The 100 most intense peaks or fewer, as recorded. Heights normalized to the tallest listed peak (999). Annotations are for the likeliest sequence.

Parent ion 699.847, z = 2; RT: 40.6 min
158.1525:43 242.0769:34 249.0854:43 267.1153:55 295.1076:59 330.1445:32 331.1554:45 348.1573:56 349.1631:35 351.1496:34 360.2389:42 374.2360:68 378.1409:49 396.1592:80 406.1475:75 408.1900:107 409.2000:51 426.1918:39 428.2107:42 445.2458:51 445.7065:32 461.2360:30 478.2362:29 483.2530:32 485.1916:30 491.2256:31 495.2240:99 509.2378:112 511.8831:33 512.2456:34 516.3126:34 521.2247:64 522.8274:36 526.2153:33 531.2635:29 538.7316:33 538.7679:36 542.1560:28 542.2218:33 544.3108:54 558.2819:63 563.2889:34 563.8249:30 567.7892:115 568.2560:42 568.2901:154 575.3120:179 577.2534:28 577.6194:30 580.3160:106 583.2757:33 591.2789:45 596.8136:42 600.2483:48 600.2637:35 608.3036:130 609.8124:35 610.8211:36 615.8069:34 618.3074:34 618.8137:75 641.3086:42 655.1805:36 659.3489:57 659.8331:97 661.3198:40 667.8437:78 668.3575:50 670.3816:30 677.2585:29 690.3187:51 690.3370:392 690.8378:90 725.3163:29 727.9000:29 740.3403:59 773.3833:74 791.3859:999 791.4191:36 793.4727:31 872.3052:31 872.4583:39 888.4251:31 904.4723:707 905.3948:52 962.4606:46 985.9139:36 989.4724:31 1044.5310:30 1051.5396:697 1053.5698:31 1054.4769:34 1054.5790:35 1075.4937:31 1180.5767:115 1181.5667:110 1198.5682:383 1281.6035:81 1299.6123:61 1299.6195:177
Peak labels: 374.2360 y3 +NIK; 575.3120 y5 +SN; 690.3370 y6 +D; 791.3859 y7 +T; 904.4723 y8 +L; 1051.5396 y9 +F; 1198.5682 y10 +M(ox); 1299.6195 y11 +T; 348.1573 b3 +VTM(ox); 495.2240 b4 +F; 608.3036 b5 +L; 558.2819 y5-NH3; 773.3833 y7-H2O; 591.2789 y10-NH3++; 1281.6035 y11-H2O; 641.3086 y11-H2O++; 330.1445 b3-H2O; 544.3108 b5-CH4SO; 1075.4937 b10-CH4SO; 580.3160 a5; 667.8437 parent-CH4SO++; 267.1153 internal-M(ox)F-CO; 295.1076 internal-M(ox)F; 396.1592 internal-TM(ox)F; 408.1900 internal-M(ox)FL; 509.2378 internal-TM(ox)FL
Leading candidate: VTM(ox)FLTDSNNIK, 99%
PTMs: oxidation on M3; Formula: C60H99N15O21S; Calculated mass: 1397.6861 Da; Share of listed intensity explained: 60%; Backbone bonds with an ion: 8 of 11; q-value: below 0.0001; Neutral mass: 1397.679 Da; Residues the ladder does not order: S8-N9, N10-K12

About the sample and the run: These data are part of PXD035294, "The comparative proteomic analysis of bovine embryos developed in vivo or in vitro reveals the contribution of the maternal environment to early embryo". The sample derives from Bos taurus. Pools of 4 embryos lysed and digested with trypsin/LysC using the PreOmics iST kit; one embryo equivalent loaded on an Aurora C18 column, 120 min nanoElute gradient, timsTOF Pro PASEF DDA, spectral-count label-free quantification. Proteins were proteolysed with trypsin. The instrument in this experiment was timsTOF.